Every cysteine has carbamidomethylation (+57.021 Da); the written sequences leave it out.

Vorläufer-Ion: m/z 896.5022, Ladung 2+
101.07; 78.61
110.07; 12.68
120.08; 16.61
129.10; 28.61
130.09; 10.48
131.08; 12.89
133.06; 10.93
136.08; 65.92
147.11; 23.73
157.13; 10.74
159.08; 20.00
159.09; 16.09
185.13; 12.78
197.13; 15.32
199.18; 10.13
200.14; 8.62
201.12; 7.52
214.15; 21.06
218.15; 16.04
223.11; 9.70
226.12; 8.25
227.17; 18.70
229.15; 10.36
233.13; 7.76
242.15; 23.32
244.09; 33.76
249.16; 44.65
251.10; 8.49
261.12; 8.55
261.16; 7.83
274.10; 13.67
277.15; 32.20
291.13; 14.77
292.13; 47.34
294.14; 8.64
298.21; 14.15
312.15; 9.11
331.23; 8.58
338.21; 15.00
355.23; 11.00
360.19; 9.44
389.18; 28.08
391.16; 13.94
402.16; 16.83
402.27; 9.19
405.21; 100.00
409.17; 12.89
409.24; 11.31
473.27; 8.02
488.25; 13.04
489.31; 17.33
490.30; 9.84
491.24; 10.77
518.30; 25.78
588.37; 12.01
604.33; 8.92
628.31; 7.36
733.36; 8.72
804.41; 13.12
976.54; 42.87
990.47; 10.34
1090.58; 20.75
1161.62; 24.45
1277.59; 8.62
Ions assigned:
147.11 → y1 +K
218.15 → y2 +A
331.23 → y3 +L
402.27 → y4 +A
489.31 → y5 +S
588.37 → y6 +V
976.54 → y9 +PYQ
1090.58 → y10 +N
1161.62 → y11 +A
277.15 → b2 +LY
405.21 → b3 +Q
518.30 → b4 +L
129.10 → y1-H2O
130.09 → y1-NH3
200.14 → y2-H2O
201.12 → y2-NH3
249.16 → a2
490.30 → a4
298.21 → int LLA
355.23 → int QLL
389.18 → int PYQ
488.25 → int PYQV
101.07 → Imm-Q
136.08 → Imm-Y
Peptide call: LYQLLANPYQVSALAK (0.99)
Mods: none; Chemical formula: C84H134N20O23; Mass error: -1.8 ppm; Intensity explained: 55%; Bonds covered: 12 of 15

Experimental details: The digesting enzyme was trypsin. Precursors were fragmented using HCD; instrument: Q Exactive.